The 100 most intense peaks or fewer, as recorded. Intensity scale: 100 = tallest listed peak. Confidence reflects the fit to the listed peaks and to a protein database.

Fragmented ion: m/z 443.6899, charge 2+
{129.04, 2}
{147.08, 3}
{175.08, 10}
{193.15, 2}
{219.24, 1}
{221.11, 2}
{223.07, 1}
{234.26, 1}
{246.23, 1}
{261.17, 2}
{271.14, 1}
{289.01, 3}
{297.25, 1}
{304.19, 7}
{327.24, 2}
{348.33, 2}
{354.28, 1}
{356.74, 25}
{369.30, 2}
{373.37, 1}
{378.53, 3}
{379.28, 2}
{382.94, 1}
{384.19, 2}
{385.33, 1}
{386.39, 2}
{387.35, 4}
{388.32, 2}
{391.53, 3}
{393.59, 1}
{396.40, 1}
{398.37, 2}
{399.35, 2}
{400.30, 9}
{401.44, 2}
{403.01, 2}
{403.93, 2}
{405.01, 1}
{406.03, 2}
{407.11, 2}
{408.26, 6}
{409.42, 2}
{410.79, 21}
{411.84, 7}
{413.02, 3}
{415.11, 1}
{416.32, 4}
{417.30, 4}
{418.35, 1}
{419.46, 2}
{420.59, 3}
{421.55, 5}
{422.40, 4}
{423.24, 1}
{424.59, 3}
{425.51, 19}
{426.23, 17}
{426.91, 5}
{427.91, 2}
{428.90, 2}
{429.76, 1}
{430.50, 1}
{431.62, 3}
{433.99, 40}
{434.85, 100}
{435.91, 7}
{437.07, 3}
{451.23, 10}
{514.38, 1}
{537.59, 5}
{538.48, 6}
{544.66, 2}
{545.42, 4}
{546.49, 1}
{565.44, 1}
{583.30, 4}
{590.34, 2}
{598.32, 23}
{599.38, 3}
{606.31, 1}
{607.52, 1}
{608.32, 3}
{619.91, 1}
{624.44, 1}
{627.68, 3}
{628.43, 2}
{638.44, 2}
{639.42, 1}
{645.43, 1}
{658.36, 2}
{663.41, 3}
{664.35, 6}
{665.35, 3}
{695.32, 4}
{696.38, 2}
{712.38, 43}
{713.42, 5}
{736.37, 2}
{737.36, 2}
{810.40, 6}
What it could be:
1. SSNFM(+15.99)ER	near certain
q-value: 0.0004 | Organism: Clostridioides difficile | Residues whose order the peaks leave open: E6-R7
Peak identities:
p-H2O^2	434.85
y5	712.38
y5^2	356.74
y4	598.32
b2 or y1	175.08
y3	451.23
y6^2	400.30
y2	304.19
a4	408.26
y5 13C	713.42
b5	583.30
y4 13C	599.38
a2	147.08

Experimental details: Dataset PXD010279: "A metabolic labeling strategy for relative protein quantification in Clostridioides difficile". Organism(s): Clostridioides difficile 630. Proteolysis: trypsin. Instrument = LTQ Orbitrap Velos; fragmentation = CID. Low-resolution MS/MS; allow 0.5 m/z on fragment masses.